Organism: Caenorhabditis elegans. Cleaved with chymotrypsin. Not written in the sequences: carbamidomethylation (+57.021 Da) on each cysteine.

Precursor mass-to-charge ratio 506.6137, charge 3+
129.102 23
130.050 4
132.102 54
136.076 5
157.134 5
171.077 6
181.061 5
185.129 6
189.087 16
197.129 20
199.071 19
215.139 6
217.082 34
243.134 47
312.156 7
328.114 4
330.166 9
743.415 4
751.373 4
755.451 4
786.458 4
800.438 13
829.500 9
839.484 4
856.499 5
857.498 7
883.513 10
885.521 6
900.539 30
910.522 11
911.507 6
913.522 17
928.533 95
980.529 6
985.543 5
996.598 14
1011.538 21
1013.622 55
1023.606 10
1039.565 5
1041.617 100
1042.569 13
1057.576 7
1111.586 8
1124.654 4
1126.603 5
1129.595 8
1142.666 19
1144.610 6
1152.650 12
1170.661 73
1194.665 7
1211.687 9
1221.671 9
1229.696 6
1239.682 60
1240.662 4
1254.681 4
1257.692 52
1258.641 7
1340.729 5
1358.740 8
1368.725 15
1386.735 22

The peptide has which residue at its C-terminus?
That is leucine or isoleucine (L/I).

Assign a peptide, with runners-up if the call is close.
KGTGKRASAALESEL
Certainty: confident, 99%
Alternative assignments: none in contention

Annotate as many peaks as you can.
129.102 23 ?
130.050 4 ?
132.102 54 y(1)
136.076 5 ?
157.134 5 int AL-CO
171.077 6 ?
181.061 5 ?
185.129 6 int AL
189.087 16 int ES-CO
197.129 20 ?
199.071 19 int ES-H2O
215.139 6 ?
217.082 34 int ES
243.134 47 y(2)-H2O
312.156 7 ?
328.114 4 ?
330.166 9 y(3)-H2O
743.415 4 ?
751.373 4 ?
755.451 4 ?
786.458 4 b(8)
800.438 13 ?
829.500 9 a(9)
839.484 4 b(9)-H2O
856.499 5 ?
857.498 7 b(9)
883.513 10 ?
885.521 6 ?
900.539 30 a(10)
910.522 11 b(10)-H2O
911.507 6 b(10)-NH3
913.522 17 ?
928.533 95 b(10)
980.529 6 ?
985.543 5 ?
996.598 14 ?
1011.538 21 ?
1013.622 55 a(11)
1023.606 10 b(11)-H2O
1039.565 5 ?
1041.617 100 b(11)
1042.569 13 ?
1057.576 7 ?
1111.586 8 ?
1124.654 4 ?
1126.603 5 ?
1129.595 8 ?
1142.666 19 a(12)
1144.610 6 ?
1152.650 12 b(12)-H2O
1170.661 73 b(12)
1194.665 7 ?
1211.687 9 ?
1221.671 9 ?
1229.696 6 a(13)
1239.682 60 b(13)-H2O
1240.662 4 b(13)-NH3
1254.681 4 ?
1257.692 52 b(13)
1258.641 7 ?
1340.729 5 ?
1358.740 8 a(14)
1368.725 15 b(14)-H2O
1386.735 22 b(14)

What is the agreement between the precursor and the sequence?
Calculated m/z 506.6142 implies an error of -1.1 ppm.

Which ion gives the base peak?
Assignment for m/z 1041.617: b(11), i.e. the first 11 residues (KGTGKRASAAL), charge 1+.

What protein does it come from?
Cytochrome b-c1 complex subunit 1, mitochondrial (ucr-1, P98080), residues 89 to 103.

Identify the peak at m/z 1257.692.
That peak, m/z 1257.692, is b(13): the first 13 residues (KGTGKRASAALES), charge 1+.